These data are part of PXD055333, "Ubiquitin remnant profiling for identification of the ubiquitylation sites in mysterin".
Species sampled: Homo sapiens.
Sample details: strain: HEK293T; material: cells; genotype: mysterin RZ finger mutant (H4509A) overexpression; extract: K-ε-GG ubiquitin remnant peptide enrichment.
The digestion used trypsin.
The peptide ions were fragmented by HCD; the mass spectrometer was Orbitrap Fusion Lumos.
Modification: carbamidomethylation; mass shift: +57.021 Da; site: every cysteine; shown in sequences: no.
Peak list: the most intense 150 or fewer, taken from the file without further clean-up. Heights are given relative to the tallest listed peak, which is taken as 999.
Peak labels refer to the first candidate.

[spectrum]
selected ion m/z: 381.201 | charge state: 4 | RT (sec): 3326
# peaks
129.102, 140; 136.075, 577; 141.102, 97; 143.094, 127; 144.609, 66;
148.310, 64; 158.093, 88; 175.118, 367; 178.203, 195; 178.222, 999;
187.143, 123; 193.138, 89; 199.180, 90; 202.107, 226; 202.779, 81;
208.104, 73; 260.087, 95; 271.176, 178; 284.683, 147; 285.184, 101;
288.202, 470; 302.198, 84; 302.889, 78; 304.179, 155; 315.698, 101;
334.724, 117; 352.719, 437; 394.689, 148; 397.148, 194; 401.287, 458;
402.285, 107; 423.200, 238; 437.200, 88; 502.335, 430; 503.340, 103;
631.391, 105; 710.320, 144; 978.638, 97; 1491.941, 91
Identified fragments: y1 = 175.118 | y2 = 288.202 | y3 = 401.287 | y4 = 502.335 | b6 = 710.320 | b7++ = 437.200 | y1-NH3 = 158.093 | y2-NH3 = 271.176 | y5-H2O = 631.391 | internal-SGD = 260.087 | internal-HSGD = 397.148 | immonium Y = 136.075 | y4 iso1 = 503.340
Top hit: AK[+114.0429]HSGDYFTLLR (99%)
Modifications: a diglycine remnant of ubiquitin on K2
Molecular formula: C68H104N20O20
Matched intensity: 44%
Bond coverage: 6 of 11
Protein match: Ubiquitin carboxyl-terminal hydrolase 9X (USP9X, Q93008)
Species: Homo sapiens
Observed mass: 1520.775 Da